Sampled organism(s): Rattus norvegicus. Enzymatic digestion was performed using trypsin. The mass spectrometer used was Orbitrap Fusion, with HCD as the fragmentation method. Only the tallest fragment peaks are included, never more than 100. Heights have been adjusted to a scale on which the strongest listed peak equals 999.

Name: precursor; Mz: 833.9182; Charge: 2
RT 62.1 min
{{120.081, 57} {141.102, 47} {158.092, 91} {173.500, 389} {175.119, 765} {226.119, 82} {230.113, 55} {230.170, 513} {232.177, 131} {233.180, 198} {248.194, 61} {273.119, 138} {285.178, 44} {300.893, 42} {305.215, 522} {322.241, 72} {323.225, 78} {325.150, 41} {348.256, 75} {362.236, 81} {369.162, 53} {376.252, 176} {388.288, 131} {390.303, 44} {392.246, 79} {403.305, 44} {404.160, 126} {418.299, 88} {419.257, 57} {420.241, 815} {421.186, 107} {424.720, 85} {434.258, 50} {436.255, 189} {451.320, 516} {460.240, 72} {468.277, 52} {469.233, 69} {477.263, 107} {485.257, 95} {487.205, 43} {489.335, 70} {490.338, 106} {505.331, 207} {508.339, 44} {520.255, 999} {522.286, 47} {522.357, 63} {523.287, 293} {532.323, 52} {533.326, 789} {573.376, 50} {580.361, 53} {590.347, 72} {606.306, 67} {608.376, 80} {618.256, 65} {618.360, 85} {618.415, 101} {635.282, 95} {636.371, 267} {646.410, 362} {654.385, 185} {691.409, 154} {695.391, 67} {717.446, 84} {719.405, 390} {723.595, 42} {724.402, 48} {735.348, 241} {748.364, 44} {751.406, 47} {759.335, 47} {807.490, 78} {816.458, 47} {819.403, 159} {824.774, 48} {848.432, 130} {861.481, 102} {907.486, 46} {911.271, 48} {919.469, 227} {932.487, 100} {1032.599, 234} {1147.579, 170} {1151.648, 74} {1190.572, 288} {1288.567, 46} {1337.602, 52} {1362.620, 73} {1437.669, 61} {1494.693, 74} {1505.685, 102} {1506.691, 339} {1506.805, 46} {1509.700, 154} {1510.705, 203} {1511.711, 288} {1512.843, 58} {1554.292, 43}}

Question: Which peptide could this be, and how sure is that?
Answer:
#1 (tmtpro)-GDEELAIDVMDR (confident)

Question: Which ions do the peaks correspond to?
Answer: y4 = 520.255 | y1 = 175.119 | tag ion = 305.215 | y10 = 1190.572 | b4 = 735.348 | b6 = 919.469 | b8 = 1147.579 | y7 = 819.403 | y2-NH3 = 273.119 | b5 = 848.432 | y3-NH3 = 404.160 | y3 = 421.186 | b2 = 477.263 | y8 = 932.487 | y5 = 635.282 | y1-NH3 = 158.092 | b1 = 362.236 | b3 = 606.306 | y5-NH3 = 618.256 | y11-NH3 = 1288.567 | y6 = 748.364 | int. DEEL = 487.205